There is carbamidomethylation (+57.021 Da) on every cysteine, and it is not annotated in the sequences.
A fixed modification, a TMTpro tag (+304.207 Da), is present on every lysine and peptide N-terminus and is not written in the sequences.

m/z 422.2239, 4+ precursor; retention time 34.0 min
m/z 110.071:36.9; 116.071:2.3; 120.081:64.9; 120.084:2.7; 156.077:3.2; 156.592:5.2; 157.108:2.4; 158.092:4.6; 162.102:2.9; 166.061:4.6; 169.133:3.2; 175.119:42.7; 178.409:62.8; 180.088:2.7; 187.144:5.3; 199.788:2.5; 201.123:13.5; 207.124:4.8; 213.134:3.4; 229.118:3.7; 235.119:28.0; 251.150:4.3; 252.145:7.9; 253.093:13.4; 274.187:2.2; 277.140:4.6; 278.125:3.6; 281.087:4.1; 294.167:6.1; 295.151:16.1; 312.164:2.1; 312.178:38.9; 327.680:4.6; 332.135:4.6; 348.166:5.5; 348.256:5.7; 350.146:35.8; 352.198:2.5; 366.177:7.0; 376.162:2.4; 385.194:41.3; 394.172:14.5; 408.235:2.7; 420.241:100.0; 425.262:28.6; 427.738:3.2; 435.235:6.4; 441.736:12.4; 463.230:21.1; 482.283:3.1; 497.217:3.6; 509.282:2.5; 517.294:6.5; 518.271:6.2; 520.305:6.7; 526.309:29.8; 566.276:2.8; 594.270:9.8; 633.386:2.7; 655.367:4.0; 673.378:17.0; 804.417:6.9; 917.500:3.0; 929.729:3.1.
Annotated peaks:
- imm(H), 110.07
- imm(F), 120.08
- y2 2+, 156.59
- y1-H2O, 157.11
- y1-NH3, 158.09
- y1, 175.12
- internal-DL-CO, 201.12
- internal-PH-CO, 207.12
- y3 2+, 213.13
- internal-DL, 229.12
- internal-PH, 235.12
- internal-IH, 251.15
- internal-HD, 253.09
- y2-H2O, 294.17
- y2-NH3, 295.15
- y2, 312.18
- b3 2+, 327.68
- internal-PHD, 350.15
- internal-TIH, 352.20
- internal-HDL, 366.18
- b4 2+, 385.19
- y3-NH3, 408.24
- b1, 420.24
- y3, 425.26
- b5 2+, 441.74
- internal-PHDL, 463.23
- internal-HDLM, 497.22
- y4-NH3, 509.28
- b2, 517.29
- y4, 526.31
- internal-PHDLM, 594.27
- y5-H2O, 655.37
- y5, 673.38
- y6, 804.42
- y7, 917.50
Proposed sequence: DPHDLMFTIHR 99%
Modifications: only the fixed ones | Theoretical neutral mass: 1684.8680 Da | Bond coverage: 10 of 10 | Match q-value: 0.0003 | Protein: Cadherin-3 (CDH3, P22223) | Neutral mass: 1684.866 Da | Residues whose order the peaks leave open: none

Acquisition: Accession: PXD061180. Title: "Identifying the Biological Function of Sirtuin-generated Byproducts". The sample was obtained from Homo sapiens. Sample details: strain: HCT116; material: cell lysate; extract: soluble fraction after 48-58 °C heat gradient; multiplexed treatments: water control, O-acetyl-ADP-ribose, ADP-ribose, nicotinamide, NAD, AMP (1 mM each). enzyme=trypsin. Data were collected with HCD fragmentation on Orbitrap Fusion Lumos.